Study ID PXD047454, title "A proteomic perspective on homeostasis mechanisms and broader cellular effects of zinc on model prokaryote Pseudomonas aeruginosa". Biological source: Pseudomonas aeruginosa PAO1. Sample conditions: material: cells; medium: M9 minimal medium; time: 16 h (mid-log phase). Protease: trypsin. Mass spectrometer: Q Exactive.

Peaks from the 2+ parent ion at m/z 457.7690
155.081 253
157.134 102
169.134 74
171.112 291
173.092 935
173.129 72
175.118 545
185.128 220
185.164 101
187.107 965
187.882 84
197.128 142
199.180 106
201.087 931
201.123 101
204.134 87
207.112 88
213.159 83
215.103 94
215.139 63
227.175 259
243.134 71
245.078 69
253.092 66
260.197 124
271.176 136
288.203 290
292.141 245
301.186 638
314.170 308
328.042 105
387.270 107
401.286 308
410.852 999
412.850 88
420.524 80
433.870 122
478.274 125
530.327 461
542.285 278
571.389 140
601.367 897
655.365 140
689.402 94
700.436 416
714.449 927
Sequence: AELAEILR, 99%
Mods: none | Elemental formula: C40H71N11O13 | Error: +0.2 ppm | Bond coverage: 6 of 7 | Measured neutral mass: 913.523 Da | Residues whose order the peaks leave open: A1-E2
Peak labels:
157.134	internal-LA-28
173.092	a2
175.118	y1
185.128	internal-LA
199.180	internal-IL-28
201.087	b2
215.139	internal-EL-28
227.175	internal-IL
243.134	internal-EL
271.176	y2-17
288.203	y2
301.186	y5^2
314.170	b3
401.286	y3
530.327	y4
601.367	y5
714.449	y6